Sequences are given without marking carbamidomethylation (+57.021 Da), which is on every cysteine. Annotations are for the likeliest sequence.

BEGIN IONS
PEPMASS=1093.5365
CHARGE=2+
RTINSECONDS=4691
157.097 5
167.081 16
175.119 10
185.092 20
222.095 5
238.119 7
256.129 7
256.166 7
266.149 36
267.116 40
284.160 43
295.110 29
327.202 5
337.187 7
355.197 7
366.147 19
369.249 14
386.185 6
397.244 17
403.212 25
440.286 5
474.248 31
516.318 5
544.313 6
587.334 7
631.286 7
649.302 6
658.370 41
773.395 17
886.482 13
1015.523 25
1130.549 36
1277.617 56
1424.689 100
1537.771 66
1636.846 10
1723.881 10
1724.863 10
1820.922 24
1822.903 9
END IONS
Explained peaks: 157.10: PS-CO internal | 167.08: PS-H2O internal | 175.12: y1 | 185.09: PS internal | 238.12: APS-H2O internal | 256.13: APS internal | 256.17: AIA internal | 266.15: PSV-H2O internal | 267.12: a2 | 284.16: PSV internal | 295.11: b2 | 355.20: APSV internal | 366.15: b3 | 386.19: y3-NH3 | 397.24: PSVI internal | 403.21: y3 | 474.25: y4 | 544.31: PSVIF internal | 587.33: y5 | 631.29: b6-H2O | 649.30: b6 | 658.37: y6 | 773.40: y7 | 886.48: y8 | 1015.52: y9 | 1130.55: y10 | 1277.62: y11 | 1424.69: y12 | 1537.77: y13 | 1636.85: y14 | 1723.88: y15 | 1820.92: y16
Likeliest peptide: MYAPSVIFFDEIDAIAPMR - 99%
Formula: C101H152N22O28S2
Theoretical neutral mass: 2185.0588 Da
Error: -0.2 ppm
Bond coverage: 16 of 18

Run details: Recorded for this sample: organism: Metallosphaera javensis; material: whole cells; treatment: none (host monoculture). Digestion enzyme: trypsin. The fragmentation method was HCD, and the measurements were made on Orbitrap Exploris 480.